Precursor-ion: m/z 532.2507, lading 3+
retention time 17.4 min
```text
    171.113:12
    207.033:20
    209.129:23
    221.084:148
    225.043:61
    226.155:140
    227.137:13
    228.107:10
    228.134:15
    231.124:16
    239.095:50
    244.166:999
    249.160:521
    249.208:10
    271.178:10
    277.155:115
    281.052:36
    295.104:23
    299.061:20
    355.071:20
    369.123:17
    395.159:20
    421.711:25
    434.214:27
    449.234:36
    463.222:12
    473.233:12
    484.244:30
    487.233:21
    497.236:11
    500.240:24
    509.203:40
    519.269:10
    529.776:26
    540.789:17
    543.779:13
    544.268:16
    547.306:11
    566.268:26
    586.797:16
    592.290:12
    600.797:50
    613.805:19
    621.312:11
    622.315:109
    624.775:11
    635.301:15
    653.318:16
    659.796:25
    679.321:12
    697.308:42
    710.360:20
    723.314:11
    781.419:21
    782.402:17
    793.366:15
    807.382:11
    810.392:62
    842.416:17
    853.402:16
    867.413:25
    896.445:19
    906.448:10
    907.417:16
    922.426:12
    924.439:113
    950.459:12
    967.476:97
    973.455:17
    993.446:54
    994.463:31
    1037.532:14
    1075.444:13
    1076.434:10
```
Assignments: {"244.166": "y2 +PK", "395.159": "y3 +C[Trioxidation]", "509.203": "y5 +GG", "659.796": "y12 2+", "277.155": "b2 +YI", "463.222": "b4 +AD", "842.416": "b7 +KHN", "421.711": "b7 2+", "973.455": "b8 +M", "487.233": "b8 2+", "543.779": "b9 2+ +L", "600.797": "b11 2+ +GG", "226.155": "y2-H2O", "227.137": "y2-NH3", "710.360": "b6-H2O", "592.290": "b11-NH3 2+", "249.160": "a2", "171.113": "int. LG", "228.134": "int. LGG"}
Rank 1: YIADKHNMLGGC[Trioxidation]PK, 90%
Mods: trioxidation on C12 | Elemental formula: C67H107N19O22S2 | Calculated monoisotopic mass: 1593.7279 Da | Intensity explained: 58% | Cleavages seen: 7 of 13 | From protein: Glutathione S-transferase class-mu 26 kDa isozyme (P08515) | Organism: Schistosoma japonicum | Observed mass: 1593.730 Da

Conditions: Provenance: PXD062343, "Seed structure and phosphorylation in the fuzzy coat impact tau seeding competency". This sample is of Homo sapiens origin. Experimental condition: treatment: GSK3 beta + SAPK4 (MAPK13) + CK1 delta kinases. Cleavage enzyme: trypsin. MS2 spectra: HCD, acquired on Orbitrap Exploris 480.